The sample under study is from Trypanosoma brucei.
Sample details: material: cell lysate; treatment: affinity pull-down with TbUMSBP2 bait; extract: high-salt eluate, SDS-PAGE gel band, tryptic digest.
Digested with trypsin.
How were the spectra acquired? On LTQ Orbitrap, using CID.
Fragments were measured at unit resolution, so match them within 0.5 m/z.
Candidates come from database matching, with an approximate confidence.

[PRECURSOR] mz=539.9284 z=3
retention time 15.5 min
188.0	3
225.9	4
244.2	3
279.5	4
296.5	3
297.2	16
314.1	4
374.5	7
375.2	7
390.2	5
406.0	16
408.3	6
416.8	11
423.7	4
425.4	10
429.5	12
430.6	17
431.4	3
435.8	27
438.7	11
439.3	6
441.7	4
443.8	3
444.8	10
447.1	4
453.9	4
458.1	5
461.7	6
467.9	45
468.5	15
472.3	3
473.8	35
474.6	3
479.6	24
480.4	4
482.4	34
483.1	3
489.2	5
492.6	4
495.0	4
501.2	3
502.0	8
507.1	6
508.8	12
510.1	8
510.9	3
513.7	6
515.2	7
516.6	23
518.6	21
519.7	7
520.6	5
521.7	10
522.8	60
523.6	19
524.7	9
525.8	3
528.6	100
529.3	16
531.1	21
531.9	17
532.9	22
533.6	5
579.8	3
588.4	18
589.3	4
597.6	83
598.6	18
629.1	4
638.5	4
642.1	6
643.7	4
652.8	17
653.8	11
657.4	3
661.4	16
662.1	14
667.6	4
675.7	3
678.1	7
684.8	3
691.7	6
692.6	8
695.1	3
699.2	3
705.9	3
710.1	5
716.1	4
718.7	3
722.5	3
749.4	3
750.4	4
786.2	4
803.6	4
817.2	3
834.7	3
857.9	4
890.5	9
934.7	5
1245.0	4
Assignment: (-17.03)-QANQETSQMKDAKR
P(correct): 99%
Mods: cyclisation to pyroglutamate on the N-terminus | Molecular formula: C64H108N22O25S | Calculated mass: 1616.7577 Da | Error: +3.5 ppm | Intensity explained: 25% | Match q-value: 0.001 | Species: Trypanosoma brucei | Stretches of unproven order: Q1-A2, M9-K10, D11-K13
Fragment assignments: y4 at 489.2 | y7(2+) +QMK at 438.7 | y8(2+) +S at 482.4 | y9(2+) +T at 532.9 | y10(2+) +E at 597.6 | y11(2+) +Q at 661.4 | y12(3+) +N at 479.6 | b3 +(-17.03)-QAN at 297.2 | b4 +Q at 425.4 | b8(2+) at 435.8 | b13(2+) at 722.5 | y10-H2O(2+) at 588.4